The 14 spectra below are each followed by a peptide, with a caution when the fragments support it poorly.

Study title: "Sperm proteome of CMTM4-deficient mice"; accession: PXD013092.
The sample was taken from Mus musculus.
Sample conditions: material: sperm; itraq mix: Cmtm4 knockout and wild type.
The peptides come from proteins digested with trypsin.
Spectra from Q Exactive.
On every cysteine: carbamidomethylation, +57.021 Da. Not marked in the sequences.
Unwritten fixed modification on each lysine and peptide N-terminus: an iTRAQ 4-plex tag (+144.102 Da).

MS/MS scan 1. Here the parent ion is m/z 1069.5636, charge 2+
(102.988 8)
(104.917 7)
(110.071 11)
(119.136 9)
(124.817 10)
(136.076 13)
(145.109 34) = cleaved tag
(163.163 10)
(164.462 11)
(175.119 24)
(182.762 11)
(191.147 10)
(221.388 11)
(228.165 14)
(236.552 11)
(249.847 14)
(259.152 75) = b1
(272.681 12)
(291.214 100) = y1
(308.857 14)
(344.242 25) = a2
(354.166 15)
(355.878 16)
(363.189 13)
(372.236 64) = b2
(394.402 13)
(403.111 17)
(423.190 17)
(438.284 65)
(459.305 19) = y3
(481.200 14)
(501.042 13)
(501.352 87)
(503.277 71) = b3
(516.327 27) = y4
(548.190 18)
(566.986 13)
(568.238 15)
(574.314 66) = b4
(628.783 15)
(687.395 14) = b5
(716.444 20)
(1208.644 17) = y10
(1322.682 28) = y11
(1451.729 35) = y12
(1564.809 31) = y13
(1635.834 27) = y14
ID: NIMALENAITQQEGPAK plus a sodium ion in place of a proton (+21.982 Da), site not determined, probable, 90%

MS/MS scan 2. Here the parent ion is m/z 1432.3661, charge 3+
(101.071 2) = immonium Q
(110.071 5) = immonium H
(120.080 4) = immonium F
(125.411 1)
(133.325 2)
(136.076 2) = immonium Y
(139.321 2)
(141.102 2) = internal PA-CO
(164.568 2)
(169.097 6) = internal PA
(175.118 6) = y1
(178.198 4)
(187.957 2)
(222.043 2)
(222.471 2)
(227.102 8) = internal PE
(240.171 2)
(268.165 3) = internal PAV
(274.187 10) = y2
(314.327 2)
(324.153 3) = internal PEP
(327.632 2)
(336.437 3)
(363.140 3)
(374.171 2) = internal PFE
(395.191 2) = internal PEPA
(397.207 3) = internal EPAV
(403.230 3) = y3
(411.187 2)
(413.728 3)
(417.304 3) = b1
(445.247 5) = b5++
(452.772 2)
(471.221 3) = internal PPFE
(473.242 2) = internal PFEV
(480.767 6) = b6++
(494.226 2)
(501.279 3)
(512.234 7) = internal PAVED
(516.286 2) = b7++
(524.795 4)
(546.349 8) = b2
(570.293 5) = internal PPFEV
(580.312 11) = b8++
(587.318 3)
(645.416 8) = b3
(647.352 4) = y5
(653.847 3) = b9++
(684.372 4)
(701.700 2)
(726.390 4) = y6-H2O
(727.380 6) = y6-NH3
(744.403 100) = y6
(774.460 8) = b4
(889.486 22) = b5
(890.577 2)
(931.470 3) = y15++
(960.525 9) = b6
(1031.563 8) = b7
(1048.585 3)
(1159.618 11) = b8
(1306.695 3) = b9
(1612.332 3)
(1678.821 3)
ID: KEVEDAAQFATTDPEPAVEDIANYLYHQDPPFEVR via the M+2 peak, probable, 85%
Share of listed intensity explained: 82%
Backbone bonds with an ion: 15 of 34

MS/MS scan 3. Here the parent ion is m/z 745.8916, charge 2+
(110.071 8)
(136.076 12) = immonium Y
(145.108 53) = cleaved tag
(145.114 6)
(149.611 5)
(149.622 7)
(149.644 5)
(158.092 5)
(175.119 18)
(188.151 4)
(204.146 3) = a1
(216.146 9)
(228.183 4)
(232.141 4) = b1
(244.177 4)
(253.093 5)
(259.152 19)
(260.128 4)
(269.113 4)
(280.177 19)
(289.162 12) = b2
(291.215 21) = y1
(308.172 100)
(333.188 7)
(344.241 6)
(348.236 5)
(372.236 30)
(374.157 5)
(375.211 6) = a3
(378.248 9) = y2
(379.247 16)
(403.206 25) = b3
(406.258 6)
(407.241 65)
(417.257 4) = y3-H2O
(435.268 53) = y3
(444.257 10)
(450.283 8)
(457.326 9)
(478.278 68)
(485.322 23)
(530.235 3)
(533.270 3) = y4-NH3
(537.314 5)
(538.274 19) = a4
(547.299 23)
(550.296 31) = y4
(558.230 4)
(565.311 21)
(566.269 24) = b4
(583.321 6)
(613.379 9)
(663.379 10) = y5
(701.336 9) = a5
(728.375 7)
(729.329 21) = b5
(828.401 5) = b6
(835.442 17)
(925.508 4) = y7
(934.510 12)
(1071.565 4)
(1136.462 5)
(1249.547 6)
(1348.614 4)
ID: SGNYYVLN(+0.98)GSK, confident, 99%
Share of listed intensity explained: 35%
Backbone bonds with an ion: 10 of 10

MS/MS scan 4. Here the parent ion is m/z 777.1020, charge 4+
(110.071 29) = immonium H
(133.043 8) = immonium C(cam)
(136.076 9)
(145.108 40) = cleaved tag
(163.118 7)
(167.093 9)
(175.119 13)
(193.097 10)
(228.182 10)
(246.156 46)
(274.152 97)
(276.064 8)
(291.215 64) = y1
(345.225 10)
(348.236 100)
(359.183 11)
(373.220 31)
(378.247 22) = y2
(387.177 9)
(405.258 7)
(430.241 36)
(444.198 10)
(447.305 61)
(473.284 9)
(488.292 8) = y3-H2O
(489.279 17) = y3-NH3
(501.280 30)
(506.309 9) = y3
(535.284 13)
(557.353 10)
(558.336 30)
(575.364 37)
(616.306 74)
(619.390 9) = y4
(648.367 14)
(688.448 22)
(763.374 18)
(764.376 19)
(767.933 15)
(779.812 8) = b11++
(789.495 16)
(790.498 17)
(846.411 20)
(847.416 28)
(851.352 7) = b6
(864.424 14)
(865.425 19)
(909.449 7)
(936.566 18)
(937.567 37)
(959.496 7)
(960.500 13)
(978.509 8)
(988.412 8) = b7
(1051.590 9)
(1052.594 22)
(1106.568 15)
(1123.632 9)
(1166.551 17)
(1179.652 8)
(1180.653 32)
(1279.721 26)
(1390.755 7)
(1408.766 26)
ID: AICCSDHLHCCPQDTVCDLIQSK, probable, 90%
Share of listed intensity explained: 17%
Backbone bonds with an ion: 7 of 22

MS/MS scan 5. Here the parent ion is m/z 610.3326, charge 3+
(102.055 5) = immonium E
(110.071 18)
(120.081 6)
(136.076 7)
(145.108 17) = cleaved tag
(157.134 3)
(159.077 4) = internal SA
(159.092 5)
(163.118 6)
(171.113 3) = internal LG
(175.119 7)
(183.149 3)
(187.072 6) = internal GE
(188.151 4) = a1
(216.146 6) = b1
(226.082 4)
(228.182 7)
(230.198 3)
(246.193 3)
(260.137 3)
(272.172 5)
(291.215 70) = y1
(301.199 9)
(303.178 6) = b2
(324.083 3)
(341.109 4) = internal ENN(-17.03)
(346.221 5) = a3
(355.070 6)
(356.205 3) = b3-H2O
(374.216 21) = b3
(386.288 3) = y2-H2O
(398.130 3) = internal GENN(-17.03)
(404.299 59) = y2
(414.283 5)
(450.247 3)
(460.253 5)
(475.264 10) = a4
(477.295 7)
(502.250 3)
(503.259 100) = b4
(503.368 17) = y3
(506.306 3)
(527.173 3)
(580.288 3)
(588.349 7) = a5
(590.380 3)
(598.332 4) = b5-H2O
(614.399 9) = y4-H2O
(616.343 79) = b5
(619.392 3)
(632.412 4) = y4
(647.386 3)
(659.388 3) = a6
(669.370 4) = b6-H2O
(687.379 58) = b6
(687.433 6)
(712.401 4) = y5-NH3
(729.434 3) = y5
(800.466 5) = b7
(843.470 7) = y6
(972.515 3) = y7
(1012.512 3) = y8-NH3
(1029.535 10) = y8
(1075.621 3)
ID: ASAELALGENN(-17.03)EVLK, likely, 70% or ASAELALGEN(-17.03)NEVLK, unlikely, 5%
The fragments leave the site open.

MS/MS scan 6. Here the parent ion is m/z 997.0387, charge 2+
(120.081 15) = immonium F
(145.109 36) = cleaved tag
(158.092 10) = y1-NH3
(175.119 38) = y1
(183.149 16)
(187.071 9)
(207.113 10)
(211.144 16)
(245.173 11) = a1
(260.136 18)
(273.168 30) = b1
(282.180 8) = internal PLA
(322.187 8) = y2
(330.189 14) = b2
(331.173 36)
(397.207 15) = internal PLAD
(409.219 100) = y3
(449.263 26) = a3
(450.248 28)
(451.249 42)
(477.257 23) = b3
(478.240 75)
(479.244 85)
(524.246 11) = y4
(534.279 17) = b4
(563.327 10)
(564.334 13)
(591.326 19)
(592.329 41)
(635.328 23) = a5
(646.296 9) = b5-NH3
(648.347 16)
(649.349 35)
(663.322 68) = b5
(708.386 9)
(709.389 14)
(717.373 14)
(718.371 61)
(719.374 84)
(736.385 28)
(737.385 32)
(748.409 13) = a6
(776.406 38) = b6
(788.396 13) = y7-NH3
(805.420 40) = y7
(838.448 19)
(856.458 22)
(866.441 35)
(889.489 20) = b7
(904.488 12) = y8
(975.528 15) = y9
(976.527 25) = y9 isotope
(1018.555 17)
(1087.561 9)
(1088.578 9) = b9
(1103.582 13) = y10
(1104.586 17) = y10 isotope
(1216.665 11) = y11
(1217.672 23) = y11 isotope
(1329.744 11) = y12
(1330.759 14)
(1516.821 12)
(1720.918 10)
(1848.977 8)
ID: QGFGELLQAVPLADSFR via the M+1 peak, confident, 99%
Share of listed intensity explained: 46%
Backbone bonds with an ion: 14 of 16

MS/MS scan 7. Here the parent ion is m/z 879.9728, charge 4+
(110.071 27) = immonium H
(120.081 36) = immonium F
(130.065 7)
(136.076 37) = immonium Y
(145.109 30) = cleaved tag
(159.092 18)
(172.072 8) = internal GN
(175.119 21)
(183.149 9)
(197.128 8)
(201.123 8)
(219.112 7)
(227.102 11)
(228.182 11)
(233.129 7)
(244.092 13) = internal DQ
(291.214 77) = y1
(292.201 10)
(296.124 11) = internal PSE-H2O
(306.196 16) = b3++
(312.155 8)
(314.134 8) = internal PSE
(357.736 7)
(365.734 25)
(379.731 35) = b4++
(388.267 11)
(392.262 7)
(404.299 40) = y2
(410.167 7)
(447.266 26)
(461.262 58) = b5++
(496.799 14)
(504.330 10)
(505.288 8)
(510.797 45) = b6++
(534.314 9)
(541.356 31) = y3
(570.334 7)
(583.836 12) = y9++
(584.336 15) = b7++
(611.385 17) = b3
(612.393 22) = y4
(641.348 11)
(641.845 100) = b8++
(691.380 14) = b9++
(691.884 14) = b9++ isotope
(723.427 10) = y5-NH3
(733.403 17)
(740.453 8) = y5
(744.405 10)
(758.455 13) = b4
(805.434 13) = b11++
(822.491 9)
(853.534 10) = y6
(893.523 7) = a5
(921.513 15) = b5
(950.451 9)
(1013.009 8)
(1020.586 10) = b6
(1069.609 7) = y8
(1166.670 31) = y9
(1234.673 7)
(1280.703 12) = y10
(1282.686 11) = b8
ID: KGHFYVFDVLDQDGNIVNPSEIQAHLK via the M+1 peak, probable, 90% or KGHFYVFDVLDQDGN(+0.98)IVNPSEIQAHLK, unlikely, 5%
Either deamidation, or the instrument picked a heavier isotope.
Share of listed intensity explained: 71%
Backbone bonds with an ion: 17 of 26

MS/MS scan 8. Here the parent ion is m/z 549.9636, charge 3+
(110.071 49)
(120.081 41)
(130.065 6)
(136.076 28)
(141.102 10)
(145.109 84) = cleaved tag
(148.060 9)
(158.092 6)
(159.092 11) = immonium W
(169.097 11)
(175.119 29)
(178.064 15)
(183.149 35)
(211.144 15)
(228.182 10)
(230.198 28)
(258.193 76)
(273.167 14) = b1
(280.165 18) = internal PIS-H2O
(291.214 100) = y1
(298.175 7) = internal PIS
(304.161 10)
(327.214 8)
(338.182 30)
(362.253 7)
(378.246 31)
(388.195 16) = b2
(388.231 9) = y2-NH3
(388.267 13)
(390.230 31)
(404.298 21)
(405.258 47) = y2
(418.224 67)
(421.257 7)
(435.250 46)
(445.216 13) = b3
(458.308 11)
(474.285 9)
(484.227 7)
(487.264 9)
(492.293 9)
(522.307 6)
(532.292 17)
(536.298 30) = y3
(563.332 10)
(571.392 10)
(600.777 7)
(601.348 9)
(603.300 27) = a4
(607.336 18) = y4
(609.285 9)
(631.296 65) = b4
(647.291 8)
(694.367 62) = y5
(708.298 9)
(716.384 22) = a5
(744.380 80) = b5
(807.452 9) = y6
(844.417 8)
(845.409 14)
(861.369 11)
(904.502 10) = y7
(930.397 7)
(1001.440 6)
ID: QN(+0.98)GWLPISAMNK, confident, 99%
Share of listed intensity explained: 44%
Backbone bonds with an ion: 11 of 11

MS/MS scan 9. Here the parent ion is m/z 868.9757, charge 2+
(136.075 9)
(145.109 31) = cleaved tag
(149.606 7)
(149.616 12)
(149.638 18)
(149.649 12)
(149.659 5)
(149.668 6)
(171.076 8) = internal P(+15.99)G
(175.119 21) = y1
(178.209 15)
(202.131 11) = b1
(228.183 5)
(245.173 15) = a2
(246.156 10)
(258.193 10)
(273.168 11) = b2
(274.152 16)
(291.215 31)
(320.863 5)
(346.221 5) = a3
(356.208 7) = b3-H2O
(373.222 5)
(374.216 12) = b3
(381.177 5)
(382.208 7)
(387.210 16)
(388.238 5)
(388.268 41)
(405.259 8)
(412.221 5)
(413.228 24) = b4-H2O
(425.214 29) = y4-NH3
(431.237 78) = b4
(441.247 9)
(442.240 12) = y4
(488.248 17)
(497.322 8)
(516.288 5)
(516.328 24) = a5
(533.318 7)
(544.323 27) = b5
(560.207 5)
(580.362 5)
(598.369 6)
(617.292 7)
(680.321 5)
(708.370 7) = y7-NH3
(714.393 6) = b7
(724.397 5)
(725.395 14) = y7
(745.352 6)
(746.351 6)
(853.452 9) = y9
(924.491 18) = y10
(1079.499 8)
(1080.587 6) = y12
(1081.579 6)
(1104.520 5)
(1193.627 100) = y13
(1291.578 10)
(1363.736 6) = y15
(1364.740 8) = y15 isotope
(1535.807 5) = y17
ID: GATGLP(+15.99)GVAGAP(+15.99)GLP(+15.99)GPR, likely, 70%

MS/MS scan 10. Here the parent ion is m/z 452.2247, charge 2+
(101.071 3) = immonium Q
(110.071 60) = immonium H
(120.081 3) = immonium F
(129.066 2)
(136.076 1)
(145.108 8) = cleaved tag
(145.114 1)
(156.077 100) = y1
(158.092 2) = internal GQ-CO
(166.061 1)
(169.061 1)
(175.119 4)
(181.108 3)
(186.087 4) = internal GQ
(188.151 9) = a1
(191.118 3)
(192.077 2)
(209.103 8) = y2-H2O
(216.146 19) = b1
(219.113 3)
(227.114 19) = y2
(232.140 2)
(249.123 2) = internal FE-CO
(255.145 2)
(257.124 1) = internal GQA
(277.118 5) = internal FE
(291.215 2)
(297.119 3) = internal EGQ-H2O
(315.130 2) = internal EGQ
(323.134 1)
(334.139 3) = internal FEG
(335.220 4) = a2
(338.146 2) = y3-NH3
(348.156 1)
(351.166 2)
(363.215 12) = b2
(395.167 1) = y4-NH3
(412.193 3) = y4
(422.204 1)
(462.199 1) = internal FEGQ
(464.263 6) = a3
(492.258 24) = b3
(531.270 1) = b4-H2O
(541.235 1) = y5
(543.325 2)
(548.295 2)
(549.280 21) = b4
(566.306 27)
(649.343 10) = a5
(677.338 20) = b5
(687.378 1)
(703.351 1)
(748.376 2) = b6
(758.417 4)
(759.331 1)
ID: AFEGQAH, confident, 98%
Share of listed intensity explained: 83%
Backbone bonds with an ion: 6 of 6

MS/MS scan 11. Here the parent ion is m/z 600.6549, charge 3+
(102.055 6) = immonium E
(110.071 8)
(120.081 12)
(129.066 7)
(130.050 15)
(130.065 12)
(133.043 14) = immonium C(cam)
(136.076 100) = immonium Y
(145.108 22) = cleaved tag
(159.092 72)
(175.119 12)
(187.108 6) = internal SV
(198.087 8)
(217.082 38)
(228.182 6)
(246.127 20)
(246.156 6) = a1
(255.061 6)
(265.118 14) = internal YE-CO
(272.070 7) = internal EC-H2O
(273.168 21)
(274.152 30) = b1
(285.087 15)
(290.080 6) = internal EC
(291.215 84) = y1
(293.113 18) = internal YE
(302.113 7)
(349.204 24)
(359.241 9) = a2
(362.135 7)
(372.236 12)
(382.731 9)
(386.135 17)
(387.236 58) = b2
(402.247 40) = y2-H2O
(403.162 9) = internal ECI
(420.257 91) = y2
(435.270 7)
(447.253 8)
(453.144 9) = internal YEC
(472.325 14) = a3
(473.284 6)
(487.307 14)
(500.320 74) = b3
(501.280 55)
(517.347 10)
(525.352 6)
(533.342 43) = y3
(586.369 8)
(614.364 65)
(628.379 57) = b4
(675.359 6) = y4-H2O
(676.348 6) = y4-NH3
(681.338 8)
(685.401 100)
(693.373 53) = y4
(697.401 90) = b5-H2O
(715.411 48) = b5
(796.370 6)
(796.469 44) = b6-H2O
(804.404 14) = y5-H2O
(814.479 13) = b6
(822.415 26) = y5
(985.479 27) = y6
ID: EILQSVYECIEK via the M+1 peak, confident, 99%
Share of listed intensity explained: 63%
Backbone bonds with an ion: 11 of 11

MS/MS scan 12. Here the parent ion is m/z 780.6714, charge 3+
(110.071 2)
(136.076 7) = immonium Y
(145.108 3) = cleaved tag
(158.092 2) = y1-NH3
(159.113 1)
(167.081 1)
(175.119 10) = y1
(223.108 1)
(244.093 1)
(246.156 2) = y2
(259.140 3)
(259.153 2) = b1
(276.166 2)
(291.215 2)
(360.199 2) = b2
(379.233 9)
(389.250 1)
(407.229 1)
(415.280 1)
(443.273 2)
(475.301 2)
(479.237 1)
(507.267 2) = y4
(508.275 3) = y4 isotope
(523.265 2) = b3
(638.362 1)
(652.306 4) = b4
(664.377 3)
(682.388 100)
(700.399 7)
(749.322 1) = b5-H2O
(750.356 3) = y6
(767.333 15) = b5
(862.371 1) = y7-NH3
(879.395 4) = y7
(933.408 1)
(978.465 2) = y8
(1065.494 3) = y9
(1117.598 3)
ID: NTYEDPCSYSVENENFAR via the M+1 peak, confident, 99%
Share of listed intensity explained: 31%
Backbone bonds with an ion: 12 of 17

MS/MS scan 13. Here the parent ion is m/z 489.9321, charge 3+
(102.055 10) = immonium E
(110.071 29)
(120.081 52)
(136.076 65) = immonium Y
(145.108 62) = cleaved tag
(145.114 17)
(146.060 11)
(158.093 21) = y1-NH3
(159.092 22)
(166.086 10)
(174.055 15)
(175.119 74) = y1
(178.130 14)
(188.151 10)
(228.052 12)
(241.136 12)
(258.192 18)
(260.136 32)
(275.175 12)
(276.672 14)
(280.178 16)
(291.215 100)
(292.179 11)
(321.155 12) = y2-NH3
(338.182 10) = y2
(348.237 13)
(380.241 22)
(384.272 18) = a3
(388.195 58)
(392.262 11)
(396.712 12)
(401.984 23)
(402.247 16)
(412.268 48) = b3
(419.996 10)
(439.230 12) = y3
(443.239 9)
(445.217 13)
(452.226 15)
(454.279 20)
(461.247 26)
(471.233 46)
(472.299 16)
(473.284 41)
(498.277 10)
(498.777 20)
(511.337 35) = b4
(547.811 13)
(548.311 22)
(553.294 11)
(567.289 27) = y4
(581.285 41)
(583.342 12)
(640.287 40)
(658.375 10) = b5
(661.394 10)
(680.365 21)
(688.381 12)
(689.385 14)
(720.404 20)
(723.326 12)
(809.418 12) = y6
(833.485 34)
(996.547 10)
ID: GPIVM(+15.99)ELQTYR via the M+1 peak, confident, 99%
Share of listed intensity explained: 28%
Backbone bonds with an ion: 7 of 10

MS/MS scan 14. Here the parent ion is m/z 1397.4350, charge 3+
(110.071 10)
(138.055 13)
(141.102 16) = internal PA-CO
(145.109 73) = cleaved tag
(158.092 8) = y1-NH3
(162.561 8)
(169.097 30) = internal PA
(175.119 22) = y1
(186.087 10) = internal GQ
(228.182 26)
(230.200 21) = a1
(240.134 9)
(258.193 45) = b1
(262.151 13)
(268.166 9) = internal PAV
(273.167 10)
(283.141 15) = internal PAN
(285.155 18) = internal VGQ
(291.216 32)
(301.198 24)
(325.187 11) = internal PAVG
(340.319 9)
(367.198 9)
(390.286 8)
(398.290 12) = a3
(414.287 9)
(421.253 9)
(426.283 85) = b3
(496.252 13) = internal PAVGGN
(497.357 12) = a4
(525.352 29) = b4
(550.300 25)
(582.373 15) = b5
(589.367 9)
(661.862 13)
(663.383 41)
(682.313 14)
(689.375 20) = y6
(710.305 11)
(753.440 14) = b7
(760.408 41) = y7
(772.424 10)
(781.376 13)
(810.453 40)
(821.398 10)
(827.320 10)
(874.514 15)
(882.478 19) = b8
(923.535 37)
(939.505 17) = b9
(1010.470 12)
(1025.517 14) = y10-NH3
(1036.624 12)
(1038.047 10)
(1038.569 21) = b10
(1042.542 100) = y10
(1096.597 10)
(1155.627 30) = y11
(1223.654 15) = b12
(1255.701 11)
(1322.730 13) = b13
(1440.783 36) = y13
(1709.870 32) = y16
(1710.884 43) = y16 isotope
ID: LPAVGGNEGVGQVIAVGSSVSALKPGDWVIPANAGLGTWR via the M+2 peak, probable, 90%
Share of listed intensity explained: 64%
Backbone bonds with an ion: 17 of 39